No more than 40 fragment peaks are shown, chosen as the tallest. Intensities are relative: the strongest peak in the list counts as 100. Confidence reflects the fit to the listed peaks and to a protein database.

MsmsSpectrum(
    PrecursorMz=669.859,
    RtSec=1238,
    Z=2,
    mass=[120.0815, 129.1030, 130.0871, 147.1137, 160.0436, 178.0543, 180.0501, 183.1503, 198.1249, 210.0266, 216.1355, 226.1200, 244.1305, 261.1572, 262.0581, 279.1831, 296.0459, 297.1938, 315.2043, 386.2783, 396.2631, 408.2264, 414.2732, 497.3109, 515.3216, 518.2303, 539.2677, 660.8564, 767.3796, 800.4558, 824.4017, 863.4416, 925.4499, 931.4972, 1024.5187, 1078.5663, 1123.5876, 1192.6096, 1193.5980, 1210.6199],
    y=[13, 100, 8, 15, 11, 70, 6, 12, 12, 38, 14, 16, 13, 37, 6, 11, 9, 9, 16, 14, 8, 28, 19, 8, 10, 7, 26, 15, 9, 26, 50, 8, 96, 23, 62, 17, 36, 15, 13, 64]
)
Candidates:
1. KSVVTGVEMFNK	very strong
Elemental formula: C59H99N15O18S; Theoretical neutral mass: 1337.7013 Da; Cleavages seen: 10 of 11; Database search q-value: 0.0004
Fragment ions:
- 129.10: y1-H2O
- 925.45: y8
- 1210.62: y11
- 1024.52: y9
- 824.40: y7
- 261.16: y2
- 1123.59: y10
- 408.23: y3
- 539.27: y4
- 800.46: b8
- 931.50: b9
- 414.27: b4
- 1078.57: b10
- 315.20: b3
- 147.11: y1
- 1192.61: b11
- 660.86: prec-H2O^2+
- 216.14: b2
- 386.28: a4
- 120.08: immonium F
- 1193.60: y11-NH3
- 244.13: y2-NH3
- 198.12: b2-H2O
- 515.32: b5
- 297.19: b3-H2O
- 767.38: y6
- 130.09: y1-NH3
- 497.31: b5-H2O
- 396.26: b4-H2O

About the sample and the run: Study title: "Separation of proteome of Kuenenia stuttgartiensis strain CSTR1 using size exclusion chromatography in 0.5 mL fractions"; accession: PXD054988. The sample derives from Candidatus Kuenenia stuttgartensis. Experimental condition: run type: fraction series; strain: CSTR1; material: cell extract; extract: size exclusion fraction F18 (0.5 mL); fraction: F18. Protease used: trypsin. Measured on Orbitrap Fusion (HCD).